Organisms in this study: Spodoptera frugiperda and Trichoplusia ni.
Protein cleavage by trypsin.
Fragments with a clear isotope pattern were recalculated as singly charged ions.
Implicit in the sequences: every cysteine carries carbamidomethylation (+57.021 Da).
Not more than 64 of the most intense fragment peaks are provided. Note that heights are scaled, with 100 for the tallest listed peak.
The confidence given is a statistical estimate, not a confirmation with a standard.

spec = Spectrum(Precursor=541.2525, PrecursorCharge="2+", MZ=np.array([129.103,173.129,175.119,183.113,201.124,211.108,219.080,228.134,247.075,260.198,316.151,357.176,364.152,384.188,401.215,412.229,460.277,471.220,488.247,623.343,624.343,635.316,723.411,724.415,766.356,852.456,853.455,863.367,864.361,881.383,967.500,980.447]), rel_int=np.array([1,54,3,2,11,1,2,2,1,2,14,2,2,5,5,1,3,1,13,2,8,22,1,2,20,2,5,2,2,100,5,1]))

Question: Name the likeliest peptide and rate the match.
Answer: TVDMFSPER
Estimated confidence: firm, 99%

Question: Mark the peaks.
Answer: 173.129 -> a2; 175.119 -> y1; 183.113 -> b2-H2O; 201.124 -> b2; 219.080 -> internal DM-CO; 247.075 -> internal DM; 316.151 -> b3; 384.188 -> y3-NH3; 401.215 -> y3; 471.220 -> y4-NH3; 488.247 -> y4; 635.316 -> y5; 766.356 -> y6; 863.367 -> y7-H2O; 864.361 -> y7-NH3; 881.383 -> y7; 980.447 -> y8

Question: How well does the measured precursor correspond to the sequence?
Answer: Using the theoretical m/z of 541.2528, one obtains an error of -0.5 ppm.

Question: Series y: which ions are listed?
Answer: y1, y3, y4, y5, y6, y7 and y8.